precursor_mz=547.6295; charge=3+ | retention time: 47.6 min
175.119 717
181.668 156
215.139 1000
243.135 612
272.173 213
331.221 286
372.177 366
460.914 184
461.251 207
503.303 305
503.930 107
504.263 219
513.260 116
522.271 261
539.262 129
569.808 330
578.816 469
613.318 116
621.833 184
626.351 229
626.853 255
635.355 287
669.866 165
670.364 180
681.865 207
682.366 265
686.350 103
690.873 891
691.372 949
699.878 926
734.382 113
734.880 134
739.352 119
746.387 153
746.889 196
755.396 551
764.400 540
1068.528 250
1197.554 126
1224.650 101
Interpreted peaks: 215.139 a2, 691.372 y11-18^2+ 13C, 699.878 y11^2+, 690.873 y11-18^2+, 175.119 y1, 243.135 b2, 755.396 y12-18^2+, 764.400 y12^2+, 578.816 y9^2+, 372.177 b3, 569.808 y9-18^2+, 635.355 y10^2+, 331.221 y2, 522.271 y8^2+, 626.853 y10-18^2+ 13C, 626.351 y10-18^2+
Candidates:
1) LEEILQSRPEDRR (very high, 99%)
Elemental formula: C68H117N23O24; Precursor mass error: +1.5 ppm; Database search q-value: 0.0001; Source protein: Chromosome partition protein Smc (smc, P9WGF3); Organism: Mycobacterium tuberculosis; Neutral mass: 1639.867 Da; Order not fixed by the main ion series: Q6-D11

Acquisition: The material is from Mycobacterium tuberculosis H37Rv. Protein cleavage by trypsin. Instrument | Orbitrap Eclipse.